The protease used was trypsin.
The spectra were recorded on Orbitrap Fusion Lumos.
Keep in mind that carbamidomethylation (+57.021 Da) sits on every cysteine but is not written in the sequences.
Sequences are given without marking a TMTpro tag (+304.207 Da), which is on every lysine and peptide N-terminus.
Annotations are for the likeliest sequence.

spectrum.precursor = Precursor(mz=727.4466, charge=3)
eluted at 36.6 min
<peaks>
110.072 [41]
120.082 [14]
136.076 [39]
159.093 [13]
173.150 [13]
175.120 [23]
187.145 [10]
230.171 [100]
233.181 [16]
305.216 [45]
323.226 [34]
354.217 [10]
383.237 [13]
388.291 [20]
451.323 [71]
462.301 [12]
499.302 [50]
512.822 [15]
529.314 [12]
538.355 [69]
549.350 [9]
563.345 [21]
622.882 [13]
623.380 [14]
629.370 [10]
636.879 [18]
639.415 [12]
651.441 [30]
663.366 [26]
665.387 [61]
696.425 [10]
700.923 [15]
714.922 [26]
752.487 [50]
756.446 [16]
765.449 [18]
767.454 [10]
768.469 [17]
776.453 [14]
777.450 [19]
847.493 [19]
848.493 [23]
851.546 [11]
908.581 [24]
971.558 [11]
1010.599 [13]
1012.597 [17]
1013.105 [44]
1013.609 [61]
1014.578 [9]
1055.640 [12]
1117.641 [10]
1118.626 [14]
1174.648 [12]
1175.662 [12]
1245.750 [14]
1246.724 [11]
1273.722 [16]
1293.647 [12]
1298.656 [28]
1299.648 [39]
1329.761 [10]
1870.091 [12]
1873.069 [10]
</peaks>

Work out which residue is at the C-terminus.
K, that is, lysine.

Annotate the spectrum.
y1 at 451.32; y2 at 538.36; y3 at 651.44; y4 at 752.49; y5 at 851.55; y6 at 908.58; y7 at 1055.64; y9^2+ at 629.37; b3^2+ at 462.30; b4^2+ at 512.82; b5^2+ at 563.35; b6^2+ at 636.88; b7 at 1329.76; b7^2+ at 665.39; b8^2+ at 714.92; b9^2+ at 765.45; b9-18^2+ at 756.45; immonium F at 120.08; whole tag at 305.22

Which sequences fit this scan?
GKETTFGVTLSK - near certain, 99%
Probably co-isolated: QTEIAYGTLEAGSTK (3+), giving b3 at 663.37; y4 at 696.43; b4 at 776.45; b5 at 847.49